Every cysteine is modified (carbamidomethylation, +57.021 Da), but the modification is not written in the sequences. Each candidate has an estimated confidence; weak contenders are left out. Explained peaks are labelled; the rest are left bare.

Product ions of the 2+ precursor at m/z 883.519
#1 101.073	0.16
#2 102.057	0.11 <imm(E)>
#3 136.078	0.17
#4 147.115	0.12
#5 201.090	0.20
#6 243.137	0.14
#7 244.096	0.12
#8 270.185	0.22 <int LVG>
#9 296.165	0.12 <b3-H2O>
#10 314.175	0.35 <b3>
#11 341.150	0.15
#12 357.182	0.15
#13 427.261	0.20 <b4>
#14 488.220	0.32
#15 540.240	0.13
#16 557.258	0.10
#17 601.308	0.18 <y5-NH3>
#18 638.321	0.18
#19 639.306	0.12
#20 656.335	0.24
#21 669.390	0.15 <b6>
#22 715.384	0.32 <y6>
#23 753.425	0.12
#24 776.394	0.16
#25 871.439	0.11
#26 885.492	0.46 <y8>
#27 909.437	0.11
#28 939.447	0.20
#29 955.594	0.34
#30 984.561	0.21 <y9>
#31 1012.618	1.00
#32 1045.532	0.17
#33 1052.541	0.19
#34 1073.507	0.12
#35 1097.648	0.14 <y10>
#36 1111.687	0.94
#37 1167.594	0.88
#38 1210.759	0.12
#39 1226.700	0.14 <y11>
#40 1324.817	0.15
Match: AIELLELVGIPDAEKR (prob. 0.90)
Mods: none; Chemical formula: C79H136N20O25; Matched intensity: 27%; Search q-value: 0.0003; Precursor neutral mass: 1765.023 Da; Order taken from the database: A1-E3, G9-I10, P11-R16

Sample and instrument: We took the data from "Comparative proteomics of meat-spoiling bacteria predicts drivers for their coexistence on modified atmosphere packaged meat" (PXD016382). Sample details: material: bacterial cells; medium: meat simulation medium; time: exponential growth phase. Peptides were generated by digestion with trypsin. Instrument: Q Exactive HF-X, HCD.